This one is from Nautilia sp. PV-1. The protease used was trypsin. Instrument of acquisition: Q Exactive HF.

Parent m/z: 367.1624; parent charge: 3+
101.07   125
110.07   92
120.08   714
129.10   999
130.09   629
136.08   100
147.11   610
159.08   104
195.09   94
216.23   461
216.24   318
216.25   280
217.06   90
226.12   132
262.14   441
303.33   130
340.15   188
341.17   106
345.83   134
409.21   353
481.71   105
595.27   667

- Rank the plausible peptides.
  1. M[Oxidation]NDKGEFDK	near certain

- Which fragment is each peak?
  {"120.08": "imm. F", "129.10": "y1-H2O", "130.09": "y1-NH3", "147.11": "y1", "262.14": "y2", "345.83": "prec-CH4SO 3+", "409.21": "y3", "595.27": "y5"}

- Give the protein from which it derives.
  Periplasmic nitrate reductase (napA, B9L8L4, Nautilia profundicola), residues 105 to 113.

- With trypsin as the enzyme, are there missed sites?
  1 in total, after K4.

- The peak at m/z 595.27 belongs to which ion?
  The ion at m/z 595.27 is y5, corresponding to the last 5 residues (GEFDK), charge 1+.

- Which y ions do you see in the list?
  y1, y2, y3 and y5.